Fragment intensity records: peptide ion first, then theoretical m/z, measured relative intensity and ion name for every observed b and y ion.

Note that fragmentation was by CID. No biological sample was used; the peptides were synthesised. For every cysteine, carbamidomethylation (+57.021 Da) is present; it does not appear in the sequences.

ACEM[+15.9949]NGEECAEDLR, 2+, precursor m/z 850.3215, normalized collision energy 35
288.20 430 "y2"
361.12 70 "b3"
403.23 470 "y3"
508.15 140 "b4"
532.27 360 "y4"
596.75 20 "y10++"
603.31 440 "y5"
622.20 130 "b5"
670.27 40 "y11++"
679.22 60 "b6"
734.79 410 "y12++"
763.34 889 "y6"
808.26 270 "b7"
814.80 100 "y13++"
892.38 999 "y7"
937.30 240 "b8"
1021.43 250 "y8"
1078.45 629 "y9"
1097.33 130 "b9"
1168.37 190 "b10"
1192.49 490 "y10"
1297.41 300 "b11"
1339.53 240 "y11"
1412.44 360 "b12"
1468.57 200 "y12"
1525.52 190 "b13"

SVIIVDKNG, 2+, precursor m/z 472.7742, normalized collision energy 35
187.11 559 "b2"
190.08 120 "y2"
300.19 649 "b3"
318.18 80 "y3"
323.18 20 "y6++"
378.24 30 "b7++"
379.72 709 "y7++"
413.28 669 "b4"
429.26 20 "y8++"
433.20 480 "y4"
435.26 420 "b8++"
512.34 300 "b5"
532.27 999 "y5"
627.37 100 "b6"
645.36 919 "y6"
755.47 360 "b7"
758.44 969 "y7"
869.51 10 "b8"

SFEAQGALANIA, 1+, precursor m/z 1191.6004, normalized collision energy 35
757.42 20 "y8"
804.39 70 "b8"
875.43 90 "b9"
957.50 10 "y10"
989.47 120 "b10"
1102.55 999 "b11"

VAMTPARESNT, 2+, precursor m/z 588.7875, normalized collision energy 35
171.11 20 "b2"
234.11 20 "y2"
302.15 50 "b3"
303.65 20 "y5++"
387.69 140 "y7++"
403.20 260 "b4"
438.21 30 "y8++"
450.18 10 "y4"
472.24 10 "b9++"
500.25 10 "b5"
503.73 280 "y9++"
529.26 240 "b10++"
539.25 30 "y10++"
571.29 160 "b6"
606.28 30 "y5"
677.32 20 "y6"
727.39 40 "b7"
774.37 999 "y7"
856.43 40 "b8"
875.42 270 "y8"
943.47 60 "b9"
1006.46 110 "y9"
1057.51 20 "b10"
1077.50 10 "y10"

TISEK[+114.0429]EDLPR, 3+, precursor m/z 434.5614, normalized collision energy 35
215.14 90 "b2"
272.17 40 "y2"
385.26 20 "y3"
401.70 20 "b6++"
459.21 10 "b7++"
500.28 50 "y4"
515.76 10 "b8++"
544.27 999 "y8++"
600.81 10 "y9++"
629.33 20 "y5"

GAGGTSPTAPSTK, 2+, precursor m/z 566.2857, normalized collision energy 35
243.11 40 "b4"
248.16 10 "y2"
335.19 30 "y3"
344.16 90 "b5"
351.20 30 "y7++"
394.71 30 "y8++"
431.19 150 "b6"
432.25 929 "y4"
445.23 20 "y9++"
473.75 60 "y10++"
502.26 240 "y11++"
503.28 120 "y5"
528.24 40 "b7"
537.77 60 "y12++"
604.33 30 "y6"
629.29 50 "b8"
700.33 450 "b9"
701.38 999 "y7"
788.41 599 "y8"
797.38 20 "b10"
884.41 20 "b11"
889.46 120 "y9"
946.48 20 "y10"
985.46 60 "b12"
1003.51 60 "y11"

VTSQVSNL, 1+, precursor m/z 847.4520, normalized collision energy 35
333.18 20 "y3"
416.21 400 "b4"
432.25 130 "y4"
515.28 999 "b5"
560.30 130 "y5"
602.31 290 "b6"
647.34 410 "y6"
716.36 789 "b7"
748.38 40 "y7"

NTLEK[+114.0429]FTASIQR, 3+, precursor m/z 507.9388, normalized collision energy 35
175.12 50 "y1"
216.10 160 "b2"
252.15 40 "y4++"
287.67 40 "y5++"
303.18 160 "y2"
329.18 100 "b3"
338.19 110 "y6++"
411.73 70 "y7++"
416.26 170 "y3"
424.22 50 "b6++"
458.22 130 "b4"
474.74 180 "b7++"
503.29 240 "y4"
532.80 130 "y8++"
553.78 80 "b9++"
574.33 370 "y5"
597.32 440 "y9++"
610.32 70 "b10++"
653.86 999 "y10++"
674.35 30 "b11++"
675.38 200 "y6"
700.36 40 "b5"
704.38 140 "y11++"
822.45 30 "y7"
847.43 40 "b6"
948.48 40 "b7"

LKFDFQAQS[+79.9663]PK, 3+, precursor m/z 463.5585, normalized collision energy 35
147.11 20 "y1"
242.19 130 "b2"
244.17 50 "y2"
252.64 40 "b4++"
270.11 40 "y4++"
305.63 100 "y5++"
326.18 100 "b5++"
369.66 270 "y6++"
389.25 150 "b3"
390.21 629 "b6++"
411.16 170 "y3"
425.73 999 "b7++"
443.20 190 "y7++"
489.76 50 "b8++"
500.71 230 "y8++"
504.28 70 "b4"
539.22 220 "y4"
573.26 60 "b9++"
574.24 270 "y9++"
610.26 859 "y5"
621.78 110 "b10++"
638.29 150 "y10++"
651.35 270 "b5"
738.32 40 "y6"
779.41 80 "b6"
850.45 70 "b7"

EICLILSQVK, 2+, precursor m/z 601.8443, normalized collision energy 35
243.13 48 "b2"
246.18 59 "y2"
374.24 167 "y3"
403.16 59 "b3"
461.27 857 "y4"
480.78 226 "y8++"
516.25 83 "b4"
537.32 83 "y9++"
574.36 999 "y5"
629.33 167 "b5"
687.44 452 "y6"
742.42 274 "b6"
800.52 155 "y7"
829.45 107 "b7"
957.51 131 "b8"
960.55 214 "y8"
1056.58 143 "b9"